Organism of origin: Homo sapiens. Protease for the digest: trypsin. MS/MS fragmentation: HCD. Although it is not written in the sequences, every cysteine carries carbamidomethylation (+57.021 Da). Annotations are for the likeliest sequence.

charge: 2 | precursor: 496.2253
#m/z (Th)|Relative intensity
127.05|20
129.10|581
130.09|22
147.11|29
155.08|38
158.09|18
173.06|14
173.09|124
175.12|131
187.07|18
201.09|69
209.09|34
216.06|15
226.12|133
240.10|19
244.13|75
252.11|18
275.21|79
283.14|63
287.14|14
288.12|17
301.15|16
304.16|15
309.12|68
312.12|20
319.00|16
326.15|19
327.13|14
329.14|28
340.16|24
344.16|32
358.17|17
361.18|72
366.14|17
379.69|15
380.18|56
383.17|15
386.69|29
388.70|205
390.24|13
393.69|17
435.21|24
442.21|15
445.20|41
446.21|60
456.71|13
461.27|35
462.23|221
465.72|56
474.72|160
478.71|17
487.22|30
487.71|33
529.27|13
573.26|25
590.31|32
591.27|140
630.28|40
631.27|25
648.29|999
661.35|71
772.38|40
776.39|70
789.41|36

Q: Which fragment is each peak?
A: 175.12 (y1+), 304.16 (y2+), 361.18 (y3+), 462.23 (y4+), 591.27 (y5+), 648.29 (y6+), 776.39 (y7+), 388.70 (y7++), 446.21 (y8++), 216.06 (b2+), 344.16 (b3+), 631.27 (b6+), 158.09 (y1-NH3+), 287.14 (y2-NH3+), 445.20 (y4-NH3+), 573.26 (y5-H2O+), 630.28 (y6-H2O+), 379.69 (y7-H2O++), 380.18 (y7-NH3++), 326.15 (b3-H2O+), 327.13 (b3-NH3+), 383.17 (b4-H2O+), 487.22 (p-H2O++), 487.71 (p-NH3++), 187.07 (int GE), 244.13 (int DK), 288.12 (int GET), 301.15 (int DKG)

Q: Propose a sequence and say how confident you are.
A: [+43.0058]-GDKGETGER
How sure: very strong